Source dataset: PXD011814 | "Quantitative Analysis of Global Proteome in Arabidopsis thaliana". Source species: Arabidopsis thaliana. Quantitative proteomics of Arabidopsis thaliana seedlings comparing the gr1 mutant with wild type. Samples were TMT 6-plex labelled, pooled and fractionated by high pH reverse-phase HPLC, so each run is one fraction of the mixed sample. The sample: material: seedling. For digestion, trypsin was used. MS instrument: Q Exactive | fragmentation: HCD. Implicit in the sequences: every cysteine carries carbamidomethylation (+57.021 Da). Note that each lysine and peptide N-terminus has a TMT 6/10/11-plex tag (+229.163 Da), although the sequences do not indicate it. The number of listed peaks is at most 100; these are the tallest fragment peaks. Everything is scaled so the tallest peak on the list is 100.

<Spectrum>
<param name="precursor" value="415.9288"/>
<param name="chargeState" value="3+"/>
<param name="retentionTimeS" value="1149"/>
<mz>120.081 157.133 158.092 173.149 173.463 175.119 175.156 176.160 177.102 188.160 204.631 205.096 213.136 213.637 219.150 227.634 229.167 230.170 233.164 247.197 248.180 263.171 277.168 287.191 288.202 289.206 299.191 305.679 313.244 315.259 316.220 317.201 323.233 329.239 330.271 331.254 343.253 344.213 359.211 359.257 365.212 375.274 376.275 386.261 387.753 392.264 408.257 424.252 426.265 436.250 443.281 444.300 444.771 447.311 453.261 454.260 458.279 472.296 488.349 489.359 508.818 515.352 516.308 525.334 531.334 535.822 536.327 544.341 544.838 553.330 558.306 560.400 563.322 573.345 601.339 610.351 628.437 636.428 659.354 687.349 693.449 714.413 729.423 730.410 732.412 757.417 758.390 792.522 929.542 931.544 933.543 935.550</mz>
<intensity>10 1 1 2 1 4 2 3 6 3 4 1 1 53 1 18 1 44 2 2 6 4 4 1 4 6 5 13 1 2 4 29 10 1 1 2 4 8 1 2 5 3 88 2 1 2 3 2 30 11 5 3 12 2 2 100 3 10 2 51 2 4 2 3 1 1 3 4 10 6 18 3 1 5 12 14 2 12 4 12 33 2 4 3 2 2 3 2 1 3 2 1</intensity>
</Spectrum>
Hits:
1) SHVGFLK [very strong]
Theoretical neutral mass: 1244.7647 Da
Error: -0.1 ppm
Cleavages seen: 6 of 6
Order not fixed by the main ion series: none
Fragment ions: 120.081 = imm(F) | 177.102 = int. GF-CO | 205.096 = int. GF | 227.634 = b2++ | 230.170 = whole tag | 277.168 = b3++ | 289.206 = a1+ | 305.679 = b4++ | 317.201 = b1+ | 376.275 = y1+ | 426.265 = a2+ | 436.250 = b2-H2O+ | 454.260 = b2+ | 489.359 = y2+ | 525.334 = a3+ | 553.330 = b3+ | 610.351 = b4+ | 636.428 = y3+ | 693.449 = y4+ | 729.423 = a5+ | 757.417 = b5+ | 792.522 = y5+